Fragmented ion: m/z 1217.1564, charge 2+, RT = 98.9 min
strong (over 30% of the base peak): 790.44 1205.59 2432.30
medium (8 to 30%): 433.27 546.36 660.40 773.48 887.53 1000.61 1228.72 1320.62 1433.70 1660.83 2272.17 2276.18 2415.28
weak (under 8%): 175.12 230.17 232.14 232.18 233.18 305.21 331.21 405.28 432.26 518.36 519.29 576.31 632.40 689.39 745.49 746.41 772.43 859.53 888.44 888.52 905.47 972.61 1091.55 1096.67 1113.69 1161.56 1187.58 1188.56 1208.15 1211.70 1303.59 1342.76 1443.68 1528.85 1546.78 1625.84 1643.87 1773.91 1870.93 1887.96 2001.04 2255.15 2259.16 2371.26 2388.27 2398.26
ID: (tmtpro)-QLNLNLLDNWDTLGSTVGR
Posterior probability: 99%
Molecular formula: C100[13C]7H174N28[15N]2O34 | Calculated monoisotopic mass: 2432.2984 Da | Precursor mass error: -0.1 ppm | Intensity explained: 64% | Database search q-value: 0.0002
Fragment assignments:
175.12 → y_1
232.14 → y_2
305.21 → cleaved tag
331.21 → y_3
405.28 → a_1
432.26 → y_4
433.27 → b_1
518.36 → a_2
519.29 → y_5
546.36 → b_2
576.31 → y_6
632.40 → a_3
660.40 → b_3
689.39 → y_7
745.49 → a_4
772.43 → y_8-H2O
773.48 → b_4
790.44 → y_8
859.53 → a_5
887.53 → b_5
888.44 → y_9-NH3
905.47 → y_9
972.61 → a_6
1000.61 → b_6
1091.55 → y_10
1096.67 → b_7-NH3
1113.69 → b_7
1187.58 → y_11-H2O
1188.56 → y_11-NH3
1205.59 → y_11
1208.15 → parent-H2O++
1211.70 → b_8-NH3
1228.72 → b_8
1303.59 → y_12-NH3
1320.62 → y_12
1342.76 → b_9
1433.70 → y_13
1528.85 → b_10
1546.78 → y_14
1643.87 → b_11
1660.83 → y_15
1773.91 → y_16
1870.93 → y_17-NH3
1887.96 → y_17
2001.04 → y_18

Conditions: Organism: Rattus norvegicus. Recorded for this sample: material: hippocampus; time: aged (70 weeks old at start); tmt mix: ethanol gavage and water gavage rats; fraction: 11. Proteins were subjected to digestion with trypsin. Acquisition was done on Q Exactive HF.